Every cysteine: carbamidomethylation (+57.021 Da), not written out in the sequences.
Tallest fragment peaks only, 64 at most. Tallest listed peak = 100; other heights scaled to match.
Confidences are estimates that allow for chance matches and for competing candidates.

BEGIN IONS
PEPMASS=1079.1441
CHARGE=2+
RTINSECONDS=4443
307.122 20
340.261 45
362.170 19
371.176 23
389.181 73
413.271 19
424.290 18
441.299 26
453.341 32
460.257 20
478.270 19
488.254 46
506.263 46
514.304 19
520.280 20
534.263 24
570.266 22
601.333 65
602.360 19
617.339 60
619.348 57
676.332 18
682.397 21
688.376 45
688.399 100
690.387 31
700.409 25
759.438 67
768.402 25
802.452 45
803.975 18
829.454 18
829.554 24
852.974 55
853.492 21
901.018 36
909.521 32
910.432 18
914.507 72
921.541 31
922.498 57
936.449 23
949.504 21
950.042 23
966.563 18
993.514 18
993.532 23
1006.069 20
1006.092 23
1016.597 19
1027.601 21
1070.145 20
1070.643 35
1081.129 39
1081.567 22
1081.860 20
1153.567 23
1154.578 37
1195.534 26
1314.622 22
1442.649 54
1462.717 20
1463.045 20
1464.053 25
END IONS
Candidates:
1. LIILTPTLHQLPSLHYGLK: 0.65
2. anything else: 0.35
Neutral mass: 2156.274 Da
Peak labels:
- b3, 340.26
- b4, 453.34
- y9 2+, 514.30
- y5, 617.34
- y14 2+, 802.45
- y15 2+, 852.97
- y16-NH3 2+, 901.02
- y16 2+, 909.52
- y8, 914.51
- b18 2+, 1006.09
- y9, 1027.60
- precursor-H2O 2+, 1070.15
- precursor-NH3 2+, 1070.64

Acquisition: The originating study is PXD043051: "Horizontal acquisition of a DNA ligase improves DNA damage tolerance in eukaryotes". This one is from Adineta vaga. Sample conditions: material: whole animal soluble protein extract. Proteolysis: trypsin. What were the spectra measured on? timsTOF Pro.